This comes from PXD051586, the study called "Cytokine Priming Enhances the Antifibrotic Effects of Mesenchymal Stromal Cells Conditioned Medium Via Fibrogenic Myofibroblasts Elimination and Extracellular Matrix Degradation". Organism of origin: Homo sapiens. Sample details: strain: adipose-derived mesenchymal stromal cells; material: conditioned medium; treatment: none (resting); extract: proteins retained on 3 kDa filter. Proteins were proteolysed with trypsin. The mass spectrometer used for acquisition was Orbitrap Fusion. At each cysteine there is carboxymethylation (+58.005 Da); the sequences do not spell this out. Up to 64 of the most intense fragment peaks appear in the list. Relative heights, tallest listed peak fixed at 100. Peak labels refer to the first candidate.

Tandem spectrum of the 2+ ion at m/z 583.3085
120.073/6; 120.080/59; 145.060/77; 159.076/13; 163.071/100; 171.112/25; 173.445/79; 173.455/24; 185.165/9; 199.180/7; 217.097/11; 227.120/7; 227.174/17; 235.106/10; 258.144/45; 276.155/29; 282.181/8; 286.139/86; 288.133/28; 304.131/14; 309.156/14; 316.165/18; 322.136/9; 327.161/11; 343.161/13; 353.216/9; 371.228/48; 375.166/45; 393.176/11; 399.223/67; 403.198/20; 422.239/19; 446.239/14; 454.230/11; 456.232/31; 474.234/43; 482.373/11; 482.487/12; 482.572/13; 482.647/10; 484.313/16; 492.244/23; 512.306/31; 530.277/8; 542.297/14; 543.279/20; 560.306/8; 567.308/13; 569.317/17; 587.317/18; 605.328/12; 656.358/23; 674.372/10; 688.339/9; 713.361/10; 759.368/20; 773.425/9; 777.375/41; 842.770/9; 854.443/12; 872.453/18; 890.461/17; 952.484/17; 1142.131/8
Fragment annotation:
mz,ion
120.080,imm F
145.060,y2-H2O
159.076,b2
163.071,y2
171.112,internal LG
199.180,internal IL-CO
217.097,internal SF-H2O
227.174,internal IL
235.106,internal SF
258.144,y3-H2O
276.155,y3
286.139,internal LGD
288.133,b3-H2O
371.228,y4-H2O
375.166,b4-H2O
393.176,b4
399.223,internal LGDI
474.234,b5-H2O
492.244,b5
543.279,y6-H2O
587.317,b6-H2O
605.328,b6
656.358,y7-H2O
674.372,y7
759.368,b8-H2O
777.375,b8
872.453,b9-H2O
890.461,b9
Possible peptides: {"ASFSVLGDILGS": "confident, 99%"}
Chemical formula: C52H84N12O18; Calculated mass: 1164.6027 Da; Mass error: -0.2 ppm; Cleavage: one end was not made by the enzyme